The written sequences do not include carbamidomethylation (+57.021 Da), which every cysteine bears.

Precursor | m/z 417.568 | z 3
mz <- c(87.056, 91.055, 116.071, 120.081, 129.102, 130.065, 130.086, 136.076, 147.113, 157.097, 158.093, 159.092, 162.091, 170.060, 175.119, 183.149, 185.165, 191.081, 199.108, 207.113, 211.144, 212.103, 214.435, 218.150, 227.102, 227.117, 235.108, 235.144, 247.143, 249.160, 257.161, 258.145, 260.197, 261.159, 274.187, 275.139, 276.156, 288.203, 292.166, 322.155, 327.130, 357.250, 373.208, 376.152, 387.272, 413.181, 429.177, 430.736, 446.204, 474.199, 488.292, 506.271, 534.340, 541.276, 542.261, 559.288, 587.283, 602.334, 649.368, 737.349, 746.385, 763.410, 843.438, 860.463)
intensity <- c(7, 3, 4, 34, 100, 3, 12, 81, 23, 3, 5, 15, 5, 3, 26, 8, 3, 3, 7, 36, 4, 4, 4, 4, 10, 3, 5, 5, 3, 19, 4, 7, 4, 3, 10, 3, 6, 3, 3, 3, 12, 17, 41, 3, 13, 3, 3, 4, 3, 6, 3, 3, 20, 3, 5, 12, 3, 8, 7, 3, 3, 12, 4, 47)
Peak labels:
- 87.06: N immonium
- 120.08: F immonium
- 136.08: Y immonium
- 158.09: y1-NH3
- 175.12: y1
- 212.10: int(PN)
- 235.14: a2
- 257.16: y2-NH3
- 261.16: int(FL)
- 274.19: y2
- 292.17: int(YK)
- 327.13: int(PND)
- 387.27: y3
- 430.74: y7++
- 474.20: int(PNDF)
- 488.29: b4
- 534.34: y4
- 587.28: int(PNDFL)
- 602.33: b5
- 649.37: y5
- 746.39: y6-NH3
- 763.41: y6
- 843.44: y7-NH3
- 860.46: y7
Possible sequences: {"VYKPNDFLVR": "99%"}
Molecular formula: C59H91N15O15
Intensity explained: 44%
Organism: Staphylococcus aureus
Neutral mass: 1249.682 Da
Stretches of unproven order: V1-K3

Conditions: Species sampled: Staphylococcus aureus. Sample conditions: strain: SA191REV (sequence type 239); material: cells; medium: LB. Cleavage enzyme: trypsin. Spectra from Q Exactive HF.